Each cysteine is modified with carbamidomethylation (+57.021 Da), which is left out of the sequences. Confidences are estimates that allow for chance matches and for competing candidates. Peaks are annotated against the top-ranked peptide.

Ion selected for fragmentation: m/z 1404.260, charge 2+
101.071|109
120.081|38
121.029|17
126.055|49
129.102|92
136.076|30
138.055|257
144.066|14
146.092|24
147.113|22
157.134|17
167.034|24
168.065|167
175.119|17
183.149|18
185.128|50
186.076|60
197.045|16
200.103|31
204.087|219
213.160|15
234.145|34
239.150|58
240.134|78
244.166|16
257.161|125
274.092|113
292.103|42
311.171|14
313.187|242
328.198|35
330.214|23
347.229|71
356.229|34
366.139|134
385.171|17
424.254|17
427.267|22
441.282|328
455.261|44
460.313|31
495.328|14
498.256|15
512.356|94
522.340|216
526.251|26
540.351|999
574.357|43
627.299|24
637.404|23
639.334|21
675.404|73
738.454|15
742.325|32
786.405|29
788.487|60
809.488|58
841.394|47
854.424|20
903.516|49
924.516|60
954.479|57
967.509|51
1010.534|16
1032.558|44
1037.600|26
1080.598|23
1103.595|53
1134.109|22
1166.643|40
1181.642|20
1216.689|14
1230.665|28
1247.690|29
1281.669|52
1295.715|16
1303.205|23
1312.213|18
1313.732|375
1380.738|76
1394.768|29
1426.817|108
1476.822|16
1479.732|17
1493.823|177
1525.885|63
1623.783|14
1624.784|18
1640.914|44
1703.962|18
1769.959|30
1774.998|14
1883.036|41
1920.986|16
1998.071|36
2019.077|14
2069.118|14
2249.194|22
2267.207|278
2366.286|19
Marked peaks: 101.07 [immonium Q]; 129.10 [y1-H2O+]; 147.11 [y1+]; 157.13 [a2+]; 185.13 [b2+]; 200.10 [AQ internal]; 213.16 [VL internal]; 234.15 [y2+]; 257.16 [QK internal]; 313.19 [b3+]; 328.20 [AQK internal]; 347.23 [y3+]; 356.23 [QKV internal]; 385.17 [PTAD internal]; 424.25 [b4-NH3+]; 427.27 [AQKV internal]; 441.28 [b4+]; 460.31 [y4+]; 498.26 [PTADL internal]; 512.36 [a5+]; 522.34 [b5-H2O+]; 526.25 [PLAED internal]; 540.35 [b5+]; 574.36 [y5+]; 627.30 [PTADLE internal]; 637.40 [b6+]; 639.33 [PLAEDI internal]; 675.40 [y6+]; 738.45 [b7+]; 788.49 [y7+]; 809.49 [b8+]; 903.52 [y8+]; 924.52 [b9+]; 1032.56 [y9+]; 1037.60 [b10+]; 1103.60 [y10+]; 1134.11 [y21++]; 1166.64 [b11+]; 1216.69 [y11+]; 1230.67 [b23++]; 1247.69 [y23++]; 1281.67 [b12+]; 1295.72 [y12-H2O+]; 1303.21 [y24-NH3++]; 1313.73 [y12+]; 1380.74 [b13+]; 1394.77 [prec-H2O++]; 1426.82 [y13+]; 1493.82 [b14+]; 1525.89 [y14+]; 1640.91 [y15+]; 1703.96 [b16+]; 1769.96 [y16+]; 1775.00 [b17+]; 1883.04 [y17+]; 1998.07 [y18+]; 2019.08 [b19+]; 2069.12 [y19+]; 2249.19 [y21-H2O+]; 2267.21 [y21+]; 2366.29 [y22+]
Interpretation: LAQKVPTADLEDVLPLAEDITNILSK picked at isotope +1
Certainty: 0.90
Modifications: none
Chemical formula: C125H212N30O42
Theoretical neutral mass: 2805.5375 Da
Bond coverage: 24 of 25
Protein's organism: Homo sapiens
Precursor neutral mass: 2806.505 Da (M+1 peak)
Stretches of unproven order: L1-A2

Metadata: Organism of origin: Homo sapiens. Sample conditions: material: blood plasma; clinical group: obesity; extract: undepleted plasma digest. The peptides result from digestion with trypsin. Fragmentation used: HCD.